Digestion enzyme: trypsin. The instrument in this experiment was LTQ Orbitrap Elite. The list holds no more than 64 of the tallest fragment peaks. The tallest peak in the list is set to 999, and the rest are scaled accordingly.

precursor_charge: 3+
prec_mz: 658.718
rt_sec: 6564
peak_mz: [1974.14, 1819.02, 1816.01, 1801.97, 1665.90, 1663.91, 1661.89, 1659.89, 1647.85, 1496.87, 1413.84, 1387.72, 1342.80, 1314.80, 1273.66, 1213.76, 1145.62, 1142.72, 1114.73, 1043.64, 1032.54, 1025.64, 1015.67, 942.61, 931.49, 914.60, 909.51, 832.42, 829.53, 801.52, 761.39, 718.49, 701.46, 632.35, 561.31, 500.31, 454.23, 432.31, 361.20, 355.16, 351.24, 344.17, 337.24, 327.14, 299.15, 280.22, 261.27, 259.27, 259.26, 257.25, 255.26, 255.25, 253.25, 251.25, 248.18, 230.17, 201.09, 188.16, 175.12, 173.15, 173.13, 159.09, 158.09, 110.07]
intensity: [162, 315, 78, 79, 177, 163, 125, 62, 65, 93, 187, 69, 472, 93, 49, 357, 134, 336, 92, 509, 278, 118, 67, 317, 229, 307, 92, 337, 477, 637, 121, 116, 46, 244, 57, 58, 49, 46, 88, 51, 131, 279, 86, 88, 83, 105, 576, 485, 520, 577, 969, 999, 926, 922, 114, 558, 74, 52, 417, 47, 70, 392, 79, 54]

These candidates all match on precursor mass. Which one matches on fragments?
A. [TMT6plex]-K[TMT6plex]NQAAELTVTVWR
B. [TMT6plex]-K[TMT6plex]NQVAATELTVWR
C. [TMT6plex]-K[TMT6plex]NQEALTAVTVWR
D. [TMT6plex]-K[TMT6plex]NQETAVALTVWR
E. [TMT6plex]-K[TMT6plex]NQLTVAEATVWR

Select E ([TMT6plex]-K[TMT6plex]NQLTVAEATVWR). b and y ions matched in the spectrum: 10 for A, 10 for B, 10 for C, 9 for D and 19 for E.

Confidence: secure
What each peak is: 158.09 is y(1)-NH3, 159.09 is imm W, 175.12 is y(1), 201.09 is int(AE), 230.17 is intact tag, 344.17 is y(2)-NH3, 351.24 is b(2) 2+, 361.20 is y(2), 561.31 is y(4), 632.35 is y(5), 701.46 is b(2), 761.39 is y(6), 801.52 is a(3), 829.53 is b(3), 832.42 is y(7), 931.49 is y(8), 942.61 is b(4), 1015.67 is a(5), 1025.64 is b(5)-H2O, 1032.54 is y(9), 1043.64 is b(5), 1114.73 is a(6), 1142.72 is b(6), 1145.62 is y(10), 1213.76 is b(7), 1314.80 is a(8), 1342.80 is b(8), 1387.72 is y(12), 1413.84 is b(9), 1496.87 is b(10)-H2O, 1974.14 is p